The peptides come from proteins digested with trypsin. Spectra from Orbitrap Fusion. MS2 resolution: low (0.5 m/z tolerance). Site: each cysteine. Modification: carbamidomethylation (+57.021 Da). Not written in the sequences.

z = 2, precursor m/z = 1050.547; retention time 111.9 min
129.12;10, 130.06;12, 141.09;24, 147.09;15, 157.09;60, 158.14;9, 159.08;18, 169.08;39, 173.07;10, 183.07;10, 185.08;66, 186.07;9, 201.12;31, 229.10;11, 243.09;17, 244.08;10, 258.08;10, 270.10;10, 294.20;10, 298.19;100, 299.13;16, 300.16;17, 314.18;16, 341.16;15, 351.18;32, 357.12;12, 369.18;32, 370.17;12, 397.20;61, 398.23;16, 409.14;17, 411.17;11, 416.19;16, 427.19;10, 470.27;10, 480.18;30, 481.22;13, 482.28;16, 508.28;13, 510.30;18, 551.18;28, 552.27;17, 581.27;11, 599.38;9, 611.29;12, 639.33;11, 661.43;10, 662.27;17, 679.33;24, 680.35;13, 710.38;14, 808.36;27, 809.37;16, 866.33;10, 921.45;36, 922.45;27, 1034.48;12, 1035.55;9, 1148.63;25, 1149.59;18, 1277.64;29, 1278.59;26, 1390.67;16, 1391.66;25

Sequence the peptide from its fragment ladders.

The precursor ion at m/z 1050.547 carries charge 2+, so its neutral mass is 2099.079 Da.

y series read C-terminus first; origin at water plus a proton (19.018):
y1 147.09: +128.07 = K/Q
y2 294.20: +147.11 = F
y3 351.18: +56.98 = G
y4 480.18: +129.00 = E
y5 551.18: +71.00 = A
y6 679.33: +128.15 = K/Q
y7 808.36: +129.03 = E
y8 921.45: +113.09 = L/I
y9 1034.48: +113.03 = L/I
y10 1148.63: +114.15 = N
y11 1277.64: +129.01 = E
y12 1390.67: +113.03 = L/I
Intact peptide (MH+) less the final y ion: 709.42 = an unassigned stretch

The b ions, taken from the N-terminus, build up from a proton (1.007):
b2 185.08: +184.07 = a gap that could be A + L/I, or P + S
b3 314.18: +129.10 = E
b4 411.17: +96.99 = P
b5 482.28: +71.11 = A
b6 611.29: +129.01 = E
b7 710.38: +99.09 = V

From these steps alone: <184.07>EPAEVLENLLE(K/Q)AEGF(K/Q). L is written for L/I.

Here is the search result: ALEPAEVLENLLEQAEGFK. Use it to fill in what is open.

AL accounts for the 184.07 gap (calc. 184.121).
Total: 2099.079 Da calculated, 2099.079 Da from the precursor.

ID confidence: near certain, 99%
Fragment annotation: 185.08 b2+, 157.09 a2+, 921.45 y8+, 351.18 y3+, 480.18 y4+, 1277.64 y11+, 551.18 y5+, 808.36 y7+, 922.45 y8+ 13C, 1278.59 y11+ 13C, 1148.63 y10+, 679.33 y6+, 1149.59 y10+ 13C, 662.27 y6-NH3+, 482.28 b5+, 314.18 b3+, 809.37 y7+ 13C, 1390.67 y12+, 147.09 y1+, 710.38 b7+, 680.35 y6+ 13C, 481.22 y4+ 13C, 611.29 b6+, 130.06 y1-NH3+, 1034.48 y9+, 411.17 b4+, 639.33 y11++, 129.12 y1-H2O+, 294.20 y2+, 1035.55 y9+ 13C